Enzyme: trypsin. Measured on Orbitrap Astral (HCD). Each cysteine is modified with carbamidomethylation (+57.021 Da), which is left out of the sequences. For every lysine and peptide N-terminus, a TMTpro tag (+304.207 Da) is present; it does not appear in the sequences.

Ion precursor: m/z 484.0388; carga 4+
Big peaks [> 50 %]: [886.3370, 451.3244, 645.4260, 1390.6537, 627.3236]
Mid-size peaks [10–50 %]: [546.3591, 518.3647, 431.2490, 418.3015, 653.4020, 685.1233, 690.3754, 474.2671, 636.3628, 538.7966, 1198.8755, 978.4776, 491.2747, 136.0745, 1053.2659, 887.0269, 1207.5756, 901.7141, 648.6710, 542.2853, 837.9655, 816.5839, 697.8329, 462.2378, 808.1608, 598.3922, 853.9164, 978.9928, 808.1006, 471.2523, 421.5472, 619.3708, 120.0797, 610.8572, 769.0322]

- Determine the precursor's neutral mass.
  (m/z − 1.00728) × 4 = 1932.126 Da.

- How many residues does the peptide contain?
  It contains 11 residues.

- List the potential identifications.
  1. IQVLVEPDHFK - 0.99

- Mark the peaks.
  120.0797 -> immonium F | 418.3015 -> b1 | 451.3244 -> y1 | 474.2671 -> y5++ | 518.3647 -> a2 | 538.7966 -> y6++ | 546.3591 -> b2 | 598.3922 -> y2 | 636.3628 -> y8-NH3++ | 645.4260 -> b3